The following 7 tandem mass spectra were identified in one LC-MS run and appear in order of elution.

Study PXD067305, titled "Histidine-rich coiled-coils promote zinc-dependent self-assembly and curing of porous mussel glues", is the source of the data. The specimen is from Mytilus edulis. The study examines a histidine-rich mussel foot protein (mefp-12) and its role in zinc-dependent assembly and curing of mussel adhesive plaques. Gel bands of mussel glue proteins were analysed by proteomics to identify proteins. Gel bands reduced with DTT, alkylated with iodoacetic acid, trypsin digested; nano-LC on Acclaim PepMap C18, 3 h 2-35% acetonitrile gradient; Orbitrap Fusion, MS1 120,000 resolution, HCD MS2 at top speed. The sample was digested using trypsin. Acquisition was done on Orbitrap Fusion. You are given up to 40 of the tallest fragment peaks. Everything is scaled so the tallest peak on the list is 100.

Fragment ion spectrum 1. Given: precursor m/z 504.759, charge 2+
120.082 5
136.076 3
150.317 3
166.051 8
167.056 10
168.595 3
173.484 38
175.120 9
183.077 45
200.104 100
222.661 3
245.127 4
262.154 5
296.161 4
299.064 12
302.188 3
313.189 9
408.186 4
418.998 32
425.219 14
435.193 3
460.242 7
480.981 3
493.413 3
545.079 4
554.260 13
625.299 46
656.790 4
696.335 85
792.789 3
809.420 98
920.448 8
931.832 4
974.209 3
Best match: AQIAAEYSR
Est. probability: 0.99
Modifications: none
Monoisotopic mass: 1007.5036 Da
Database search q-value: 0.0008
Organism: Mytilus edulis
Peak assignments: 200.104 b2 | 809.420 y7 | 696.335 y6 | 625.299 y5 | 183.077 b2-NH3 | 425.219 y3 | 554.260 y4 | 313.189 b3 | 175.120 y1 | 920.448 y8-NH3 | 460.242 y8-H2O²⁺ | 262.154 y2 | 245.127 y2-NH3 | 296.161 b3-NH3 | 408.186 y3-NH3 | 435.193 internal AAEY | 136.076 Imm-Y

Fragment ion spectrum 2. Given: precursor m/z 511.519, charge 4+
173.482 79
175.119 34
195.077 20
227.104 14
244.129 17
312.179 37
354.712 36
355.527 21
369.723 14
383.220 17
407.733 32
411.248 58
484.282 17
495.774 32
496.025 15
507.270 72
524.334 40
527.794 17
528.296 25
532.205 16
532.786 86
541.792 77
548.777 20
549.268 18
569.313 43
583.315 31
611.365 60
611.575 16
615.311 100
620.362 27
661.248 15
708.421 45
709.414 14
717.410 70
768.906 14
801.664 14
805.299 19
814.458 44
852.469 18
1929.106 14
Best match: SRAPAVREQSM(ox)PPINFAR
Est. probability: 0.90
Modifications: oxidation on M11
Monoisotopic mass: 2042.0480 Da
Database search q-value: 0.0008
Organism: Mytilus edulis
Peak assignments: 615.311 b11²⁺ | 532.786 b10-H2O²⁺ | 541.792 b10²⁺ | 507.270 y4 | 717.410 y6 | 814.458 y7 | 569.313 internal PPINF | 175.119 y1 | 407.733 y7²⁺ | 620.362 y5 | 768.906 b14²⁺ | 369.723 b7²⁺

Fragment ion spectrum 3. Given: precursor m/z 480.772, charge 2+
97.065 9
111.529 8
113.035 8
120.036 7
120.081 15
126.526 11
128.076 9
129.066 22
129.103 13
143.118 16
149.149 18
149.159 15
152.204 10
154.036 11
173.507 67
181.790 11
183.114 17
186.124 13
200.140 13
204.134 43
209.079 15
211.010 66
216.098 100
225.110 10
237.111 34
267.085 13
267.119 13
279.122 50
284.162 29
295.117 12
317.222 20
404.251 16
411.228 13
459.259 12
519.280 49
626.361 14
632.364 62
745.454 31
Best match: TNILDSIGK
Est. probability: 0.99
Modifications: none
Monoisotopic mass: 959.5288 Da
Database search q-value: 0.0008
Organism: Mytilus edulis
Peak assignments: 216.098 b2 | 632.364 y6 | 519.280 y5 | 204.134 y2 | 745.454 y7 | 317.222 y3 | 404.251 y4 | 129.103 y1-H2O | 186.124 y2-H2O

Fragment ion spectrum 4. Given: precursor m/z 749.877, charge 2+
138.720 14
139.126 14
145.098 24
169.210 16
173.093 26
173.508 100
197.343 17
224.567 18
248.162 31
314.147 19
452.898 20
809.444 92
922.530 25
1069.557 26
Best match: TAEQM(ox)LGYDLITK
Est. probability: 0.90
Modifications: oxidation on M5
Monoisotopic mass: 1497.7385 Da
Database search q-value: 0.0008
Peak assignments: 809.444 y7 | 248.162 y2 | 173.093 b2 | 1069.557 y9 | 922.530 y8 | 145.098 a2

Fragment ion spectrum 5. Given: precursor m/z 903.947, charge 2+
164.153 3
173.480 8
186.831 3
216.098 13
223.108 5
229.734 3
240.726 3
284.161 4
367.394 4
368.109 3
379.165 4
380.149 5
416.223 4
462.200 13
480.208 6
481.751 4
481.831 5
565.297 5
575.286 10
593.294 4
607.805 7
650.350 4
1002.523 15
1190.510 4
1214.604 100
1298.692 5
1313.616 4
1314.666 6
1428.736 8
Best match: SQYTLPDGSSIELGPSR
Est. probability: 0.90
Modifications: none
Monoisotopic mass: 1805.8796 Da
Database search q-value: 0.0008
Organism: Mytilus edulis
Peak assignments: 1214.604 y12 | 1002.523 y10 | 462.200 b4-H2O | 216.098 b2 | 575.286 b5-H2O | 1428.736 y14 | 607.805 y12²⁺ | 480.208 b4 | 565.297 a5 | 416.223 y4 | 379.165 b3 | 593.294 b5

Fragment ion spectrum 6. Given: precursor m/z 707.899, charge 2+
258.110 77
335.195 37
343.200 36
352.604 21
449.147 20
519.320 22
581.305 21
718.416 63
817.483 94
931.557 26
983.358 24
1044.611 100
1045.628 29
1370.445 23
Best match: ADAINIVAQAITSK
Est. probability: 0.90
Modifications: none
Monoisotopic mass: 1413.7827 Da
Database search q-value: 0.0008
Organism: Mytilus edulis
Peak assignments: 1044.611 y10 | 817.483 y8 | 258.110 b3 | 718.416 y7 | 335.195 y3 | 519.320 y5

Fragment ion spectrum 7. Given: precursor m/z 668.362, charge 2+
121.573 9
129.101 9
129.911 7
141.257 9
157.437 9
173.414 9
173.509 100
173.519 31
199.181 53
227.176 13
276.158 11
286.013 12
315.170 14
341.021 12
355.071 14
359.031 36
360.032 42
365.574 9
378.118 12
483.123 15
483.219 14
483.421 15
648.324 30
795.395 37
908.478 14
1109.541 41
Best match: LLSNLFSGLDEK
Est. probability: 0.90
Modifications: none
Monoisotopic mass: 1334.7082 Da
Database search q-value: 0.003
Organism: Mytilus edulis
Peak assignments: 199.181 a2 | 1109.541 y10 | 795.395 y7 | 648.324 y6 | 908.478 y8 | 315.170 internal LSN | 227.176 b2 | 276.158 y2